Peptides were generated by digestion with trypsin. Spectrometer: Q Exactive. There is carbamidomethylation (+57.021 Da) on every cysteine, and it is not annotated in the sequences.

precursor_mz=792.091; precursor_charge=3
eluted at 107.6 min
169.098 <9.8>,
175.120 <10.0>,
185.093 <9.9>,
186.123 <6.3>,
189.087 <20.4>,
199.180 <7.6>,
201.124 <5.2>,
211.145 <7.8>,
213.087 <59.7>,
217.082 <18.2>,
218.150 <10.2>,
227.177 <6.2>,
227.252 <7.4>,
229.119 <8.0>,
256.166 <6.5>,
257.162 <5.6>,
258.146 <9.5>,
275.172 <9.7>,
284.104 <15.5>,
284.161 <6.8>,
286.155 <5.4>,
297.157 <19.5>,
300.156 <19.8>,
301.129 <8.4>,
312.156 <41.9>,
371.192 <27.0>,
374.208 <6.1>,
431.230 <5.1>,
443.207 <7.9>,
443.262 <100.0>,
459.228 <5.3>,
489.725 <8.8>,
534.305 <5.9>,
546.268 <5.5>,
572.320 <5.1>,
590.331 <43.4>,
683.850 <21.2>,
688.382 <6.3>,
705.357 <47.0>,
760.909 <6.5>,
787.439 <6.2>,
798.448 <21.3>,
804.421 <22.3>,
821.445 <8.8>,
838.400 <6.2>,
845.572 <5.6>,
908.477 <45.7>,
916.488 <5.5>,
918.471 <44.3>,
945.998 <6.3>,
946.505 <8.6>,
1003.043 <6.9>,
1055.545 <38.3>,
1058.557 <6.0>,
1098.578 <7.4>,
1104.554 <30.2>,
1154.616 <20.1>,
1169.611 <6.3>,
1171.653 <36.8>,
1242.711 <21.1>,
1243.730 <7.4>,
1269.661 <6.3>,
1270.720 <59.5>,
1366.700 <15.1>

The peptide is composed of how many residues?
21 amino acid residues.

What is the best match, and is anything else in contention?
AALDLSARPYLVWNVDFPAQK, probability 0.99

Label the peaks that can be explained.
169.098 → int PA
201.124 → int LS
229.119 → int LD
256.166 → b3
257.162 → y2-H2O
258.146 → y2-NH3
275.172 → y2
286.155 → int VW
297.157 → int PAQ
300.156 → int ALD
301.129 → int WN
371.192 → b4
374.208 → int PYL
443.262 → y4
590.331 → y5
705.357 → y6
798.448 → b8
804.421 → y7
918.471 → y8
945.998 → y16 2+
946.505 → y16 2+ isotope
1058.557 → b10
1104.554 → y9
1154.616 → b11-NH3
1171.653 → b11
1270.720 → b12

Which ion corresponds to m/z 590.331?
The ion observed at m/z 590.331 is y5. It represents the last 5 residues (FPAQK), charge 1+.